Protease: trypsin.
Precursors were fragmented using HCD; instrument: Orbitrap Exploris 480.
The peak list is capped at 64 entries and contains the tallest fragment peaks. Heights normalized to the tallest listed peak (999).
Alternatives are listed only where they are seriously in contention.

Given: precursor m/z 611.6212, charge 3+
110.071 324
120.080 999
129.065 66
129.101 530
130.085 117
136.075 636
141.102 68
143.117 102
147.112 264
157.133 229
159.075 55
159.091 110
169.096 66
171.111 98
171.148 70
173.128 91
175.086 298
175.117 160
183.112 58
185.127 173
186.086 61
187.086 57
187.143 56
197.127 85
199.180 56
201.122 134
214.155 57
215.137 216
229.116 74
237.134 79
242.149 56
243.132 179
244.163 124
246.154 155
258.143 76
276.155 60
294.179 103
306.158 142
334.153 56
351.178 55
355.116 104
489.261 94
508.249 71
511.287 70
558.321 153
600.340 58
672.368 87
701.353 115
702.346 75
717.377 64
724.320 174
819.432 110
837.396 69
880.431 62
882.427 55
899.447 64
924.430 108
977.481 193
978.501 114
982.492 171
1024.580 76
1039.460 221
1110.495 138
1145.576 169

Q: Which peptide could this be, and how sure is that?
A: FWC[+57.0215]GHPAPYAEQLEK - 0.99

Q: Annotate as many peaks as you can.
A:
147.11,y1
276.16,y2
717.38,y6
880.43,y7
977.48,y8
1145.58,y10
334.15,b2
129.10,y1-H2O
130.09,y1-NH3
258.14,y2-H2O
306.16,a2
355.12,internal C[+57.0215]GH
702.35,internal PYAEQL
110.07,imm H
120.08,imm F
136.08,imm Y
159.09,imm W

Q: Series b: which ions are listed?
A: b2.

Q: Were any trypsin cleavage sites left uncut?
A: The peptide contains none.

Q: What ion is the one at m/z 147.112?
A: Ion y1 is the peak at m/z 147.112: the last residue (K), charge 1+.

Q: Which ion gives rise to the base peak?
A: Peak at m/z 120.080, assigned imm F: the immonium ion of phenylalanine.